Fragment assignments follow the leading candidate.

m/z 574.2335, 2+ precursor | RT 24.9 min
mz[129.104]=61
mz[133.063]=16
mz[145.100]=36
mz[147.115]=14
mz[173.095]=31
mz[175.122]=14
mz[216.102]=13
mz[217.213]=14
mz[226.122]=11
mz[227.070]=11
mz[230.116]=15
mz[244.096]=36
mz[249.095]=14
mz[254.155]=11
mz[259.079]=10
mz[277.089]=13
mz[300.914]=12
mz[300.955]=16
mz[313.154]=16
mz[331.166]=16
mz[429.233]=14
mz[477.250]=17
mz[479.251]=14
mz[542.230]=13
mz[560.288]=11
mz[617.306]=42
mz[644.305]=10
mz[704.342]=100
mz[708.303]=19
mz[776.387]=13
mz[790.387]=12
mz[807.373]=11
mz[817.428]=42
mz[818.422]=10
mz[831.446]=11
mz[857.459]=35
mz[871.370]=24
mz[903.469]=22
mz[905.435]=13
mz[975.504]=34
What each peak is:
| m/z | ion |
|---|---|
| 175.122 | y1 |
| 249.095 | a2 |
| 259.079 | b2-H2O |
| 277.089 | b2 |
| 708.303 | y6 |
| 871.370 | y7 |
Putative IDs:
  M[Oxidation]EYDEAM[Oxidation]AR, 90%
PTMs: oxidation on M1 and oxidation on M7
Molecular formula: C45H70N12O19S2
Monoisotopic mass: 1146.4322 Da
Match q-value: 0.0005
Protein: Aspartate--tRNA ligase (aspS, A0A1D2K775)
Protein positions: 276-284
Neutral mass: 1146.452 Da
Residues the ladder does not order: M1-E2, D4-A8

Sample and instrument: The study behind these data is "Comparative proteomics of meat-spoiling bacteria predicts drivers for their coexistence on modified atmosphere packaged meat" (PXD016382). The protease used was trypsin. Spectra from Q Exactive HF-X, fragmentation method HCD.